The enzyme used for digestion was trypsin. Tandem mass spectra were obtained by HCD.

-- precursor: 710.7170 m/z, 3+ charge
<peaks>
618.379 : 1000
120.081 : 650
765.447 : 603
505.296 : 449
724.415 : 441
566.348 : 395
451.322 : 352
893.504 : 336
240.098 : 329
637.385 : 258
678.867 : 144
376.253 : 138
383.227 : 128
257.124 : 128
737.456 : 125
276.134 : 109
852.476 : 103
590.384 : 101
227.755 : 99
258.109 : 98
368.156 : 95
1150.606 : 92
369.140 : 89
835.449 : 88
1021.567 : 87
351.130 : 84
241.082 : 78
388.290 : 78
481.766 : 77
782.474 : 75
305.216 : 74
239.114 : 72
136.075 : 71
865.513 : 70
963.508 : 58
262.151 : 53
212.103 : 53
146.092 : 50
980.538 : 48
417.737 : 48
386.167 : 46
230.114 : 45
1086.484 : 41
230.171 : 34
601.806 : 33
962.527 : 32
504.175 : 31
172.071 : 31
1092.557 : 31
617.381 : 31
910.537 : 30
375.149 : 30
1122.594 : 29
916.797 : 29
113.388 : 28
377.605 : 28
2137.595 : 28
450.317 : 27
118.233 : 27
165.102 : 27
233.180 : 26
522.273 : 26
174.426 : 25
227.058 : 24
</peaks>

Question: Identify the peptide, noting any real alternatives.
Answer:
1. (tmtpro)-AELFQQEQQSADK(tmtpro) - firm

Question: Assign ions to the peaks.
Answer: 618.379 = b3, 120.081 = imm(F), 765.447 = b4, 505.296 = b2, 724.415 = y4, 566.348 = y2, 451.322 = y1, 893.504 = b5, 240.098 = int QE-H2O, 637.385 = y3, 376.253 = b1, 257.124 = int QQ, 737.456 = a4, 276.134 = int FQ, 852.476 = y5, 590.384 = a3, 258.109 = int QE, 368.156 = int QQE-H2O, 1150.606 = b7, 835.449 = y5-NH3, 1021.567 = b6, 481.766 = y6-H2O 2+, 305.216 = whole tag, 865.513 = a5, 963.508 = y6-NH3, 980.538 = y6, 417.737 = y5-H2O 2+, 386.167 = int QQE, 230.114 = int QE-CO, 962.527 = y6-H2O, 1092.557 = y7-NH3

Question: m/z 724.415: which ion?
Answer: The peak at m/z 724.415 is assigned to y4, which represents the last 4 residues (SADK), charge 1+.

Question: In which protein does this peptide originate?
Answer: Death-inducer obliterator 1 (DIDO1, Q9BTC0), residues 1532 to 1544.

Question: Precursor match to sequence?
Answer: +2.0 ppm, based on a calculated m/z of 710.7156.